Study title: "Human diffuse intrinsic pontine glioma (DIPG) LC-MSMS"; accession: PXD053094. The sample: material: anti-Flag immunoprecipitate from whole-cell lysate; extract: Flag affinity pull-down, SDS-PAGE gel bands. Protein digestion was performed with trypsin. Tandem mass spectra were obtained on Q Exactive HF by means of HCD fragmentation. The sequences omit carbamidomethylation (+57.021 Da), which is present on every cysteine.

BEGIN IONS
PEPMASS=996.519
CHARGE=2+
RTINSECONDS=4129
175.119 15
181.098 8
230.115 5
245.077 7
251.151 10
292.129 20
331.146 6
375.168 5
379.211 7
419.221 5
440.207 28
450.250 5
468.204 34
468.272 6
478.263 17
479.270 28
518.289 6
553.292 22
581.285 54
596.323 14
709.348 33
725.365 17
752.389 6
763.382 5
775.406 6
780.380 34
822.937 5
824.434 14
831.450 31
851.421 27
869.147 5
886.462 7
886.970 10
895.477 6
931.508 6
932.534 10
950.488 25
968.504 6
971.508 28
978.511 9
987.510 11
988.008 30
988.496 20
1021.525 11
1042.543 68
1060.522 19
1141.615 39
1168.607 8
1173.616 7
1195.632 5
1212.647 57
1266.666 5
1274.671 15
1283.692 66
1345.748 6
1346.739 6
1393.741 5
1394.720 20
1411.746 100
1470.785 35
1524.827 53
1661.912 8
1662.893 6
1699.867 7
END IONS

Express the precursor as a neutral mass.
Take the m/z, subtract 1.00728, multiply what remains by 2, and you get 1991.023 Da.

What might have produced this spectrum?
{"MAQHLQAAVAFVEQGHVR": "99%"}

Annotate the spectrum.
175.119 (y1), 251.151 (HL internal), 331.146 (b3), 379.211 (QHL internal), 440.207 (a4), 468.204 (b4), 468.272 (y4), 553.292 (a5), 581.285 (b5), 596.323 (y5), 709.348 (b6), 725.365 (y6), 752.389 (a7), 780.380 (b7), 822.937 (y15-17(2+)), 824.434 (y7), 831.450 (y15(2+)), 851.421 (b8), 886.462 (y16-18(2+)), 886.970 (y16-17(2+)), 895.477 (y16(2+)), 950.488 (b9), 971.508 (y8), 987.510 (precursor-18(2+)), 988.008 (precursor-17(2+)), 1021.525 (b10), 1042.543 (y9), 1141.615 (y10), 1168.607 (b11), 1195.632 (y11-17), 1212.647 (y11), 1266.666 (y12-17), 1283.692 (y12), 1393.741 (y13-18), 1394.720 (y13-17), 1411.746 (y13), 1524.827 (y14), 1661.912 (y15)

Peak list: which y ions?
y1, y4, y5, y6, y7, y8, y9, y10, y11, y12, y13, y14, y15 and y16.

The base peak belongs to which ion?
m/z 1411.746 is y13: the last 13 residues (QAAVAFVEQGHVR), charge 1+.

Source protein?
U3 small nucleolar ribonucleoprotein protein IMP3 (IMP3, Q9NV31), residues 120 to 137.

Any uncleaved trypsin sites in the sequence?
No missed sites.